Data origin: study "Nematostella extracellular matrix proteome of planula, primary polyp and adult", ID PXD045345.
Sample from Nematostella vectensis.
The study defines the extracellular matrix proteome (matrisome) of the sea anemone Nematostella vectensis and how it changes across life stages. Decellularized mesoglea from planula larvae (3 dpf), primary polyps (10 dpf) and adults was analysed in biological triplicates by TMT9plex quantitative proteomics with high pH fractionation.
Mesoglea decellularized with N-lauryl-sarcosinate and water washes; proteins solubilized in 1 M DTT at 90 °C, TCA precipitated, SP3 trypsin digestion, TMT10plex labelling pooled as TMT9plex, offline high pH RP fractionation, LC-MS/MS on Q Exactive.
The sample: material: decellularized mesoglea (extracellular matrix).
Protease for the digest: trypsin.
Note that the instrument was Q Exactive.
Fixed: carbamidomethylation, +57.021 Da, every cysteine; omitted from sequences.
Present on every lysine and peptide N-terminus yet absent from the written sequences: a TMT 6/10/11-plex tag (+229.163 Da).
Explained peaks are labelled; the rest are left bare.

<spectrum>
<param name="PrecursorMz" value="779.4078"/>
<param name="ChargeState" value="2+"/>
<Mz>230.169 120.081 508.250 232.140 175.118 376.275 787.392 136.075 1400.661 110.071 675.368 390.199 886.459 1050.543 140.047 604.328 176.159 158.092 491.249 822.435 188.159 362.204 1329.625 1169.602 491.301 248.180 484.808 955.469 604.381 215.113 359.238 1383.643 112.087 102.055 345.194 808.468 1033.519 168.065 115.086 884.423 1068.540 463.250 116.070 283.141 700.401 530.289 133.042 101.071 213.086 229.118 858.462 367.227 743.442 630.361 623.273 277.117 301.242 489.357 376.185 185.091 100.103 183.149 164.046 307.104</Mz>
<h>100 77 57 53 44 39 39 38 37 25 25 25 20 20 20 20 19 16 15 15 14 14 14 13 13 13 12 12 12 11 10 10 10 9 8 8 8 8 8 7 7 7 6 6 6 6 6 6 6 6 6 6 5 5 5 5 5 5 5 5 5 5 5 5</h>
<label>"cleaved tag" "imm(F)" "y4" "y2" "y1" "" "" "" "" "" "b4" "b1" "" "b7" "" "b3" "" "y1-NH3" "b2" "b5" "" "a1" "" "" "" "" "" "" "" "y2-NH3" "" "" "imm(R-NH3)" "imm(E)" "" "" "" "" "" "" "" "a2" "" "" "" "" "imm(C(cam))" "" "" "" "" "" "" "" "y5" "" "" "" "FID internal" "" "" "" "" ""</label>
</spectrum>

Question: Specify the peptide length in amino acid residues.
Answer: A total of 11 residues.

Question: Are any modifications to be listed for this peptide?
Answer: No modifications to list.

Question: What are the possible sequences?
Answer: CTLAFIDFEGR
Confidence in the match: 90%

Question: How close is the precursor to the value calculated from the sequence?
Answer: Compared with the calculated m/z (779.4003), the error amounts to +9.7 ppm.

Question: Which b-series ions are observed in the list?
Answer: b1, b2, b3, b4, b5 and b7.

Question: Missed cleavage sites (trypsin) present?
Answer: Zero missed sites.